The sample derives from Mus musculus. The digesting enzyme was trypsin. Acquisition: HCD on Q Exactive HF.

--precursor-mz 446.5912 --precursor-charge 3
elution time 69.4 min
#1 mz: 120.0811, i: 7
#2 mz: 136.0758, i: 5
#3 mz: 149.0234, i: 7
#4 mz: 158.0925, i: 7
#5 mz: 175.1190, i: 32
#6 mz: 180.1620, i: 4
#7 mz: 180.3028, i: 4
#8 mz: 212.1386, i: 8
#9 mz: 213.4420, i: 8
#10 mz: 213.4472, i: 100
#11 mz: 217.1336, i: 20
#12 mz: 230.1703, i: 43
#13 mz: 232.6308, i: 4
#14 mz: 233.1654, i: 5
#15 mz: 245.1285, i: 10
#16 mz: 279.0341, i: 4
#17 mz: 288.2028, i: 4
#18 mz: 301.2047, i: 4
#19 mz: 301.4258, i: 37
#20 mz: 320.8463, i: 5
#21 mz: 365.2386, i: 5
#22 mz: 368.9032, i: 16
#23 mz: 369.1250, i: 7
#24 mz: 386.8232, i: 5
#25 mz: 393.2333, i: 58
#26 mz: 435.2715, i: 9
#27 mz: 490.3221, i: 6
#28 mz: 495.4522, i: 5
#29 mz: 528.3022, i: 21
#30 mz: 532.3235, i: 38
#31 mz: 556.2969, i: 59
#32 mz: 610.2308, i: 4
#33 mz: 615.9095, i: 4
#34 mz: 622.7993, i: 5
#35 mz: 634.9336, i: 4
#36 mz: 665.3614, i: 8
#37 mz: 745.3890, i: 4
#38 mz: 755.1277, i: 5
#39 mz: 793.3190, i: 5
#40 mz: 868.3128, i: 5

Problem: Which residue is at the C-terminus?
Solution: R, that is, arginine.

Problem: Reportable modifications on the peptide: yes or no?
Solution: Yes: a TMT 6/10/11-plex tag on the N-terminus.

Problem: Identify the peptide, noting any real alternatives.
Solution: [+229.1629]-YYHLPFLR, probability 0.99

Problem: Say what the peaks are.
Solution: y(1) +R 175.1190, y(2) +L 288.2028, y(3) +F 435.2715, y(4) +P 532.3235, b(1) +[+229.1629]-Y 393.2333, b(2) +Y 556.2969, y(1)-NH3 158.0925, a(1) 365.2386, a(2) 528.3022, a(3) 665.3614, int. PF-CO 217.1336, int. PF 245.1285, Imm-F 120.0811, Imm-Y 136.0758, tag ion 230.1703

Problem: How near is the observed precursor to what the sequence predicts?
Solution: theoretical_mz=446.5904; error=+1.7 ppm.

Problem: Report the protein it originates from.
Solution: Phosphatidylinositol 4,5-bisphosphate 5-phosphatase A (Inpp5j, P59644), residues 512 to 519.

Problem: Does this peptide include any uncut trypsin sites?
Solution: No missed sites.